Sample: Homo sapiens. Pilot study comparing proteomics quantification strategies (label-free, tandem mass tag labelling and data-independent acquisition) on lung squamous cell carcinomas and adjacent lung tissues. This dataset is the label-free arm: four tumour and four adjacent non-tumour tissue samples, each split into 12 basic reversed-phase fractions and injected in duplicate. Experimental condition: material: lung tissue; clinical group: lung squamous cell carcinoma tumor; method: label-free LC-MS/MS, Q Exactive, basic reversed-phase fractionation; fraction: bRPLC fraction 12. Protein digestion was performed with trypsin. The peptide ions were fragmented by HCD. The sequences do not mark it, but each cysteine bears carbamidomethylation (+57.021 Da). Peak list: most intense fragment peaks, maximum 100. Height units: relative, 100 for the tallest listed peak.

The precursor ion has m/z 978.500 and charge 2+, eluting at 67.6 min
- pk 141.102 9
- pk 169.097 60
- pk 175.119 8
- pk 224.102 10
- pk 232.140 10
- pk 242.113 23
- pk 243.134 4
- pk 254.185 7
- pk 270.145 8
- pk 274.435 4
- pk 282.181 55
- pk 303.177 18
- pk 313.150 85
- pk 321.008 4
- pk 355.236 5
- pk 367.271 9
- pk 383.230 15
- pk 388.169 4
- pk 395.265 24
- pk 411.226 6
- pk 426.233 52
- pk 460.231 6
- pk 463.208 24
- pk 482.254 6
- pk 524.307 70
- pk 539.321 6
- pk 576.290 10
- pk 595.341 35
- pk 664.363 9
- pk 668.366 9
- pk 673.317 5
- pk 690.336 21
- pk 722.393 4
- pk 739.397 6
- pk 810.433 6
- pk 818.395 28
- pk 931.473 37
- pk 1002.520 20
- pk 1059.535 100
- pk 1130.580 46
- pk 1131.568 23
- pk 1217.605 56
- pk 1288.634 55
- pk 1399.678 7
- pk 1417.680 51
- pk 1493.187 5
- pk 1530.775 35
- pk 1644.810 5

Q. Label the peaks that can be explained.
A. 1059.535 -> y10 | 313.150 -> b3 | 524.307 -> int PAILE | 169.097 -> int PA | 1217.605 -> y12 | 282.181 -> int PAI | 1288.634 -> y13 | 426.233 -> b4 | 1417.680 -> y14 | 1130.580 -> y11 | 931.473 -> y8 | 595.341 -> int PAILEA | 1530.775 -> y15 | 818.395 -> y7 | 463.208 -> y4 | 395.265 -> int PAIL | 242.113 -> b2 | 690.336 -> y6 | 1002.520 -> y9 | 303.177 -> y3 | 232.140 -> y2 | 224.102 -> b2-H2O | 576.290 -> y5 | 141.102 -> int PA-CO | 668.366 -> b6 | 175.119 -> y1 | 1399.678 -> y14-H2O | 739.397 -> b7 | 539.321 -> b5 | 673.317 -> y6-NH3 | 243.134 -> int LE

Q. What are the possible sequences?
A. [+43.0058]-TPAILEASAGAIQNLCAGR
How sure: almost certain
Other candidates: nothing close

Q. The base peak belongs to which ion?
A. For m/z 1059.535, the assignment is y10: the last 10 residues (GAIQNLCAGR), charge 1+.

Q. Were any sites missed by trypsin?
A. No missed sites.

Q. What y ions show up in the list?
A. y1, y2, y3, y4, y5, y6, y7, y8, y9, y10, y11, y12, y13, y14 and y15.

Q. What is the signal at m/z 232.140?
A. Ion y2 is the peak at m/z 232.140: the last 2 residues (GR), charge 1+.